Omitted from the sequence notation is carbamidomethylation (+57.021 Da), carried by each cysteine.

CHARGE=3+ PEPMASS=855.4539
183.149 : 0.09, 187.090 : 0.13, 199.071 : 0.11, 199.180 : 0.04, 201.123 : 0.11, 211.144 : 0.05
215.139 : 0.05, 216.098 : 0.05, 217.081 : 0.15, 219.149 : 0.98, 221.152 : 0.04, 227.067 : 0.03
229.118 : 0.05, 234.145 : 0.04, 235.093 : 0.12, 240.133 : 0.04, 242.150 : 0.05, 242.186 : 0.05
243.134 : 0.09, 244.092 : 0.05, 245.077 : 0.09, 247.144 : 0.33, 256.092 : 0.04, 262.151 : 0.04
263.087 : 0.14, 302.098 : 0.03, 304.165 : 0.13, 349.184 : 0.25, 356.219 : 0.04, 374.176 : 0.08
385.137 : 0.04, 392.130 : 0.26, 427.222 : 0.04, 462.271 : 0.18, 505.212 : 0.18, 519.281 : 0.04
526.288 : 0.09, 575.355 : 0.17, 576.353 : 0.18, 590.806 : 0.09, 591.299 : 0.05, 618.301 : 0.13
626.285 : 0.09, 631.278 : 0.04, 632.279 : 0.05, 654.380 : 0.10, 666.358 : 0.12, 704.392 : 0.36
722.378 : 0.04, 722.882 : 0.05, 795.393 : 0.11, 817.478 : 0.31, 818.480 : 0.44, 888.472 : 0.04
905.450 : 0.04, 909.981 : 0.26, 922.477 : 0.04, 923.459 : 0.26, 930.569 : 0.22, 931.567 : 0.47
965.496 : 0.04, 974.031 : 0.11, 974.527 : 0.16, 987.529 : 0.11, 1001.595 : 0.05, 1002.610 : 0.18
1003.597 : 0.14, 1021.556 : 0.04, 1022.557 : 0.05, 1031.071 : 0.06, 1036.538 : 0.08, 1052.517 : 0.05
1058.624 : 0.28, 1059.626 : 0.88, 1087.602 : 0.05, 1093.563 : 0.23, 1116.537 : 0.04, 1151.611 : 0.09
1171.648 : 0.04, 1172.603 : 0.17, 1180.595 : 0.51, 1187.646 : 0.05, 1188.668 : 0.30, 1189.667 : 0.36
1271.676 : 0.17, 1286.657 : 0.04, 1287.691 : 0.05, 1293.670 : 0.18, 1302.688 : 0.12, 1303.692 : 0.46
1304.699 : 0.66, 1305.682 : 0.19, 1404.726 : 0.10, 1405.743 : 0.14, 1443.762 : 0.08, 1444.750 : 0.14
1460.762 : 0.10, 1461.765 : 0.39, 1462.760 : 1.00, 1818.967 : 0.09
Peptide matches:
1. MMELLKPLSEVISGIQEFRESK (prob. 99%)
Calculated mass: 2563.3390 Da; Explained intensity: 24%; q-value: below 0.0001; Organism: Dreissena polymorpha
Fragment ions: 234.15: y2, 235.09: a2, 245.08: b2-H2O, 263.09: b2, 356.22: int(ELL), 374.18: int(MEL), 392.13: b3, 427.22: int(PLSE), 505.21: b4, 519.28: y4, 526.29: int(PLSEV), 590.81: y10^2+, 618.30: b5, 666.36: y5, 795.39: y6, 905.45: y7-H2O, 909.98: y16^2+, 923.46: y7, 974.03: y17^2+, 974.53: y17^2+ isotope, 1021.56: y18-H2O^2+, 1036.54: y8, 1093.56: y9, 1172.60: b10, 1180.60: y10, 1271.68: b11, 1293.67: y11, 1818.97: y16
Probably mixed in: FVGTDEGALIEILSSR (2+, m/z 853.95): 247.14: b2, 262.15: y2, 304.17: b3, 349.18: y3, 462.27: y4, 575.36: y5, 704.39: y6, 817.48: y7, 1001.60: y9, 1058.62: y10, 1302.69: y12, 1460.76: y14

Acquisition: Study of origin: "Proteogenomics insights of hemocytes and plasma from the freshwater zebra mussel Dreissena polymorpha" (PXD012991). Derived from Dreissena polymorpha. Protein digestion was performed with trypsin. For these measurements the instrument was Q Exactive.